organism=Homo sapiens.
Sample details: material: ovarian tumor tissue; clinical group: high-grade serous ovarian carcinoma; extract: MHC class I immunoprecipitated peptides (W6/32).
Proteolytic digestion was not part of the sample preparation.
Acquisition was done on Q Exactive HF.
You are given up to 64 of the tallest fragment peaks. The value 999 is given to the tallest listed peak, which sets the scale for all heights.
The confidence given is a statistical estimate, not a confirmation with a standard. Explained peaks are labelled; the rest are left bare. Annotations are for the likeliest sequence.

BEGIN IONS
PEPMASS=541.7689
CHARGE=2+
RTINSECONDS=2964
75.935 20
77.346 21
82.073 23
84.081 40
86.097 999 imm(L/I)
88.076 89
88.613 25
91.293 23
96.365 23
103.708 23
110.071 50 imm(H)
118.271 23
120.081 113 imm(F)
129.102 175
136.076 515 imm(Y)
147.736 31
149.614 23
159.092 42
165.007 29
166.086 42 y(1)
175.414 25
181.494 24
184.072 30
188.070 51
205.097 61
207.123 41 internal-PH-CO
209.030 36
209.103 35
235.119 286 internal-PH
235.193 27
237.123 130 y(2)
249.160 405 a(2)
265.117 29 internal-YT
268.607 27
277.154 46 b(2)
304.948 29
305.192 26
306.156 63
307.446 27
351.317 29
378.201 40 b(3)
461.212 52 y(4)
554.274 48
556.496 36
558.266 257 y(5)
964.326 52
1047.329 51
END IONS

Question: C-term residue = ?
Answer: F = phenylalanine.

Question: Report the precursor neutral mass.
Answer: Taking the proton mass 1.00728 off the m/z and then multiplying by 2 gives 1081.523 Da.

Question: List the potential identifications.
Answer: IYTFPHSAF
Match probability: 95%
Alternative assignments: IYTFPHASF, probability 5%
Different peptides fit this precursor.

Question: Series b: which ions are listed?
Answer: b2 and b3.

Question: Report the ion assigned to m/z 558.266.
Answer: The peak at m/z 558.266 belongs to y(5), i.e. the last 5 residues (PHSAF), charge 1+.

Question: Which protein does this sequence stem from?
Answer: Putative butyrophilin subfamily 2 member A3 (BTN2A3P, Q96KV6), residues 440 to 448.